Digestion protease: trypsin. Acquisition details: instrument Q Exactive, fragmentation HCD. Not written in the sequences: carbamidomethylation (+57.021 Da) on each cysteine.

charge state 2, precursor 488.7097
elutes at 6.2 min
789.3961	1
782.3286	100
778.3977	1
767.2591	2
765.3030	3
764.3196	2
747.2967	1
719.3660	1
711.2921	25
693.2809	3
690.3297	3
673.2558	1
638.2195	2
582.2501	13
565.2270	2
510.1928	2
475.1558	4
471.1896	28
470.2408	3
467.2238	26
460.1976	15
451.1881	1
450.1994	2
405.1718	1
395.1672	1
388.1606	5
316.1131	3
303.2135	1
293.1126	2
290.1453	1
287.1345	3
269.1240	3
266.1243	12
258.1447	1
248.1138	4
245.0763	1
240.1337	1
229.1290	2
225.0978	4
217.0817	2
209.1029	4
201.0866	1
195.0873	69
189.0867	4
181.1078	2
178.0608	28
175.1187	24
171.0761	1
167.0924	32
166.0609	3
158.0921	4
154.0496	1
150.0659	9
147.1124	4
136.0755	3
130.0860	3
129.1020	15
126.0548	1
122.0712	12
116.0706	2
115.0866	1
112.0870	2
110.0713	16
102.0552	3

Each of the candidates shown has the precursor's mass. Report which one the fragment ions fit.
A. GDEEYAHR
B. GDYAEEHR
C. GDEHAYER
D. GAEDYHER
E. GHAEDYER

Answer: E
Compare the matched b and y ions: 2 for A, 2 for B, 5 for C, 3 for D and 11 for E.

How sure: 99%
Fragment annotation: 102.0552 imm. E, 110.0713 imm. H, 112.0870 imm. R-NH3, 136.0755 imm. Y, 158.0921 y1-NH3, 167.0924 a2, 175.1187 y1, 181.1078 HA-CO internal, 195.0873 b2, 201.0866 AE internal, 209.1029 HA internal, 217.0817 ED-CO internal, 245.0763 ED internal, 248.1138 b3-H2O, 266.1243 b3, 287.1345 y2-NH3, 293.1126 YE internal, 316.1131 AED internal, 395.1672 b4, 450.1994 y3-NH3, 451.1881 y7-H2O 2+, 460.1976 y7 2+, 467.2238 y3, 510.1928 b5, 565.2270 y4-NH3, 582.2501 y4, 673.2558 b6, 693.2809 y5-H2O, 711.2921 y5, 764.3196 y6-H2O, 765.3030 y6-NH3, 782.3286 y6